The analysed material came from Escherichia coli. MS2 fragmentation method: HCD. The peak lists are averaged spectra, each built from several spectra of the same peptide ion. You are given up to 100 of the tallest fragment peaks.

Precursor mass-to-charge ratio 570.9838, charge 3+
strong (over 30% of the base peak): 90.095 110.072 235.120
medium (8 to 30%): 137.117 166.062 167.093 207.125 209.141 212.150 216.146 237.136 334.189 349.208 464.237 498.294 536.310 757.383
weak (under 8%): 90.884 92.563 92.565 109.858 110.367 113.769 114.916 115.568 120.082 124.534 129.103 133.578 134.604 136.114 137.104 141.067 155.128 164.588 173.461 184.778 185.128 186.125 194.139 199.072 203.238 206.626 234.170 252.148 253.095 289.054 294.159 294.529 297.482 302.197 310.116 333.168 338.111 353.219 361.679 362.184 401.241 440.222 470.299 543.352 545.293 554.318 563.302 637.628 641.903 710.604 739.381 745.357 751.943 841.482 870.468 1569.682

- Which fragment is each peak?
  155.128 = y1; 212.150 = y2; 349.208 = y3; 464.237 = y4; 563.302 = y5; 757.383 = y7; 870.468 = y8; 234.170 = b2; 470.299 = b4; 841.482 = b8; 137.117 = y1-H2O; 194.139 = y2-H2O; 545.293 = y5-H2O; 353.219 = b3-H2O; 294.159 = int GHV; 310.116 = int DHG; 334.189 = int PHV; 110.072 = imm. H

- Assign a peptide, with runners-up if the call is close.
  {"K(+8.01)PHVNVGTIGHVDHGK(+8.01)": "99%"}

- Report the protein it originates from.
  Elongation factor Tu 2 (tufB, P0CE48), residues 10 to 25 (not unique: other genes encoding it, 1).

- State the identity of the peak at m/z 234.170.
  m/z 234.170 = b2; the first 2 residues (KP), charge 1+.